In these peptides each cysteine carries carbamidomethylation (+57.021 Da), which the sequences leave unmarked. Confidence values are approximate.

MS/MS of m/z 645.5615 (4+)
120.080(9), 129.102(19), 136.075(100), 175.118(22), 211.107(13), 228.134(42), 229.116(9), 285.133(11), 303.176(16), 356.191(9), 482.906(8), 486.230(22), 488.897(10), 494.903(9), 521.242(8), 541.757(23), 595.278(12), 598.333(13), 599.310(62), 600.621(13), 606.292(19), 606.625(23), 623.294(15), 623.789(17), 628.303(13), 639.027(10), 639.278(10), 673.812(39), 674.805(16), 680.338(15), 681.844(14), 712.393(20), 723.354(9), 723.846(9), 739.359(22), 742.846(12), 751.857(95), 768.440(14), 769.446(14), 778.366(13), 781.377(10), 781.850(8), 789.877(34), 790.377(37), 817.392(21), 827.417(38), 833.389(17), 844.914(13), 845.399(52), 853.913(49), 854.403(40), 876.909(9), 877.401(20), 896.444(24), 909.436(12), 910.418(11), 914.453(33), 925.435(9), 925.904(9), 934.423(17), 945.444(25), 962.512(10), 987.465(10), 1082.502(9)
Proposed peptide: AREELLDSYGVTYHQHTFEQR (prob. 99%)
Modifications: none
Monoisotopic mass: 2578.2201 Da
Precursor error: -1.2 ppm
Bonds covered: 15 of 20
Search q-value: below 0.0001
Observed mass: 2578.217 Da
Fragment annotation:
120.080(9) F immonium, 129.102(19) unknown, 136.075(100) Y immonium, 175.118(22) y1, 211.107(13) unknown, 228.134(42) unknown, 229.116(9) LD internal, 285.133(11) unknown, 303.176(16) y2, 356.191(9) unknown, 482.906(8) unknown, 486.230(22) b4, 488.897(10) unknown, 494.903(9) unknown, 521.242(8) unknown, 541.757(23) y8^2+, 595.278(12) unknown, 598.333(13) unknown, 599.310(62) b5, 600.621(13) unknown, 606.292(19) unknown, 606.625(23) unknown, 623.294(15) y9^2+, 623.789(17) unknown, 628.303(13) unknown, 639.027(10) unknown, 639.278(10) unknown, 673.812(39) y10^2+, 674.805(16) unknown, 680.338(15) y5, 681.844(14) unknown, 712.393(20) b6, 723.354(9) y11^2+, 723.846(9) unknown, 739.359(22) unknown, 742.846(12) y12-18^2+, 751.857(95) y12^2+, 768.440(14) unknown, 769.446(14) unknown, 778.366(13) unknown, 781.377(10) unknown, 781.850(8) unknown, 789.877(34) unknown, 790.377(37) unknown, 817.392(21) y6, 827.417(38) b7, 833.389(17) y13^2+, 844.914(13) unknown, 845.399(52) unknown, 853.913(49) unknown, 854.403(40) unknown, 876.909(9) y14^2+, 877.401(20) unknown, 896.444(24) b8-18, 909.436(12) unknown, 910.418(11) unknown, 914.453(33) b8, 925.435(9) unknown, 925.904(9) y15-17^2+, 934.423(17) y15^2+, 945.444(25) y7, 962.512(10) unknown, 987.465(10) unknown, 1082.502(9) y8

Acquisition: The sample is from Caenorhabditis elegans. The sample: material: embryos; treatment: heat stress (26 °C); extract: GFP-Trap immunoprecipitation. Digestion was done with trypsin. The instrument was Orbitrap Exploris 480, and the fragmentation method was HCD.